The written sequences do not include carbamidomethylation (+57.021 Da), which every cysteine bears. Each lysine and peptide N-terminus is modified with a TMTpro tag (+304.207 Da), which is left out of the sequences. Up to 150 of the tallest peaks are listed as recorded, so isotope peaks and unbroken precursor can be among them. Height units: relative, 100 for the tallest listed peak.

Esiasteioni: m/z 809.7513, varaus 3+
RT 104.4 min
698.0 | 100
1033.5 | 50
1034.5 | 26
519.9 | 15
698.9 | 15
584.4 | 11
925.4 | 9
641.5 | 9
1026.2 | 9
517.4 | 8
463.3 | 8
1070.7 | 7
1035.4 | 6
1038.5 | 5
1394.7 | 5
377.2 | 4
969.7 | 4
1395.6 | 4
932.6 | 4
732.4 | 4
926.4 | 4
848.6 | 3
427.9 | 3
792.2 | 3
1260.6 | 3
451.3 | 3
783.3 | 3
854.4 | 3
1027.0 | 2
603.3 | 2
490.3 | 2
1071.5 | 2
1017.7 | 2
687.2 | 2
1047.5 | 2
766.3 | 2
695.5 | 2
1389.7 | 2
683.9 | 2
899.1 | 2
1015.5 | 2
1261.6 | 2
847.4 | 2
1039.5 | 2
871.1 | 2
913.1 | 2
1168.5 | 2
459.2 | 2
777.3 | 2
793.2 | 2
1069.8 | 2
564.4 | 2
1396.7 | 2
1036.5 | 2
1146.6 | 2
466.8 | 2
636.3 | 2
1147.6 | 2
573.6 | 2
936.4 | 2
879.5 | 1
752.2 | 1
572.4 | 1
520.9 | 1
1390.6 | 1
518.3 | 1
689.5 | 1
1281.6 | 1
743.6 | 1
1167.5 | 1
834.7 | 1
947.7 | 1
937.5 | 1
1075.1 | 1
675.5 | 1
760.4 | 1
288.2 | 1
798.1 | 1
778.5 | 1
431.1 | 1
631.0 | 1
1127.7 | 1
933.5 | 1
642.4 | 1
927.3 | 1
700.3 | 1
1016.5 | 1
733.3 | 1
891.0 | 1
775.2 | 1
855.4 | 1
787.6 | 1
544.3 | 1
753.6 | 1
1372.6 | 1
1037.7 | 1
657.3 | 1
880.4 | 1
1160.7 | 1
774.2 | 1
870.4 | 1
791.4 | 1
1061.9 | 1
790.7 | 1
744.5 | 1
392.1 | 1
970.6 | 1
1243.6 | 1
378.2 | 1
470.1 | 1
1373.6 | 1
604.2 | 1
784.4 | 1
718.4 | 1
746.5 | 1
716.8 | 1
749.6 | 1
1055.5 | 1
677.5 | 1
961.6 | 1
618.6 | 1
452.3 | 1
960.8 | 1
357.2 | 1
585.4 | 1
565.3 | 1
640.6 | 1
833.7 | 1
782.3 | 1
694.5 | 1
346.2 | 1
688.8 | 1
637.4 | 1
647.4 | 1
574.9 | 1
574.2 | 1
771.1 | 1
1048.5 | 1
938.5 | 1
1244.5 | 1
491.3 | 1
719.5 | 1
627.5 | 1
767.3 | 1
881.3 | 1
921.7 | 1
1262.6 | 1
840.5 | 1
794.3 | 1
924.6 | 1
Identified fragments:
m/z 377.2: y3
m/z 490.3: y4
m/z 603.3: y5
m/z 732.4: y6
m/z 1033.5: y9
m/z 517.4: y9^2
m/z 1260.6: y11
m/z 1389.7: y12
m/z 695.5: y12^2
m/z 783.3: b4
m/z 854.4: b5
m/z 925.4: b6
m/z 463.3: b6^2
m/z 1038.5: b7
m/z 519.9: b7^2
m/z 584.4: b8^2
m/z 641.5: b9^2
m/z 1394.7: b10
m/z 698.0: b10^2
m/z 848.6: b13^2
m/z 969.7: b15^2
m/z 1026.2: b16^2
m/z 378.2: y3 13C
m/z 491.3: y4 13C
m/z 604.2: y5 13C
m/z 733.3: y6 13C
m/z 784.4: b4 13C
m/z 855.4: b5 13C
m/z 926.4: b6 13C
m/z 1034.5: y9 13C
m/z 1039.5: b7 13C
m/z 1261.6: y11 13C
m/z 1390.6: y12 13C
m/z 1395.6: b10 13C
Sequence: DSEFAAIENLPGFELLSDR
Assignment confidence: high, 99%
Chemical formula: C102[13C]7H168N24[15N]2O36
Calculated monoisotopic mass: 2426.2290 Da
Precursor mass error: +1.3 ppm
Matched intensity: 65%
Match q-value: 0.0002
Species: Homo sapiens
Precursor neutral mass: 2426.232 Da

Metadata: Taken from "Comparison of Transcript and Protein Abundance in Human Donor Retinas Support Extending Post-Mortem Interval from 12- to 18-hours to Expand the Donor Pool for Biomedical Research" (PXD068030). The sample material stems from Homo sapiens. Sample conditions: material: retina (macular punch inferior to fovea); mixed in multiplex: post-mortem interval 12 h and 18 h, 7 donors; fraction: high pH fraction 24% acetonitrile. Digestion protease: trypsin. These are CID spectra acquired on Orbitrap Eclipse. The fragment scans are low resolution (about ±0.5 m/z).